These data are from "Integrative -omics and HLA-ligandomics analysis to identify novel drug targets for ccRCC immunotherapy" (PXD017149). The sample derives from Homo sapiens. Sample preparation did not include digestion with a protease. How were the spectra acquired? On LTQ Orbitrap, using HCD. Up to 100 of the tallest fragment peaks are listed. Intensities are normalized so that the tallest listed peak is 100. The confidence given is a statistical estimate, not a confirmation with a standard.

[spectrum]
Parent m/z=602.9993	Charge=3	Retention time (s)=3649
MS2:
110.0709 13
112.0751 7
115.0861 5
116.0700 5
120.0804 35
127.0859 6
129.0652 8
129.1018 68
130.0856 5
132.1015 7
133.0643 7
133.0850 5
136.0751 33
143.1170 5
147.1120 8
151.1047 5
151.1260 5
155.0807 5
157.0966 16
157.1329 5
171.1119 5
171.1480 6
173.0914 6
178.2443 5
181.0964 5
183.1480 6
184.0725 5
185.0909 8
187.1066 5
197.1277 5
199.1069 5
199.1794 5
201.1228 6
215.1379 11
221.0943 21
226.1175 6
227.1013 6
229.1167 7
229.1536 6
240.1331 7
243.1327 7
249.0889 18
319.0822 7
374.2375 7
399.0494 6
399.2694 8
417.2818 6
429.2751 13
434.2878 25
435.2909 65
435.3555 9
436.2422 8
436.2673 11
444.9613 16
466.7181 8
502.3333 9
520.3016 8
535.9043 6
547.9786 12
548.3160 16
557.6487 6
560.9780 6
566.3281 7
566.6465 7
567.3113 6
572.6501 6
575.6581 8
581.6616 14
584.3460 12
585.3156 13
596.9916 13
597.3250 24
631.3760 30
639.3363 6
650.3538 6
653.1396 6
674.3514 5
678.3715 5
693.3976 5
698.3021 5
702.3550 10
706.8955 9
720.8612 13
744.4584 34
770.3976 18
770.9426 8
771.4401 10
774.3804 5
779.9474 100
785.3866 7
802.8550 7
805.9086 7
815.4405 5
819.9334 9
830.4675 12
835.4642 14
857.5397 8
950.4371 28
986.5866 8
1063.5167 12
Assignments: 147.11: y1 +K; 374.24: y3 +NL; 502.33: y4 +K; 631.38: y5 +E; 744.46: y6 +I; 857.54: y7 +I; 429.28: y7++; 986.59: y8 +E; 779.95: y13++; 830.47: y14++ +T; 249.09: b2 +M[+15.9949]T; 950.44: b8; 1063.52: b9 +I; 129.10: y1-H2O; 130.09: y1-NH3; 520.30: y9-H2O++; 770.94: y13-H2O++; 771.44: y13-NH3++; 185.09: b2-CH4SO; 466.72: b8-H2O++; 221.09: a2; 581.66: precursor-CH4SO+++; 596.99: precursor-H2O+++; 597.33: precursor-NH3+++; 702.36: int. PTRFAE; 120.08: imm(F)
Call: M[+15.9949]TPTRFAEIIEKNLK (prob. 0.99)
Chemical formula: C80H135N21O24S | Calculated monoisotopic mass: 1805.9710 Da | Bond coverage: 9 of 14 | Protein: Cytosol aminopeptidase (LAP3, P28838) | Protein positions: 210-224 | Order not shown by the fragments: P3-A7, N13-L14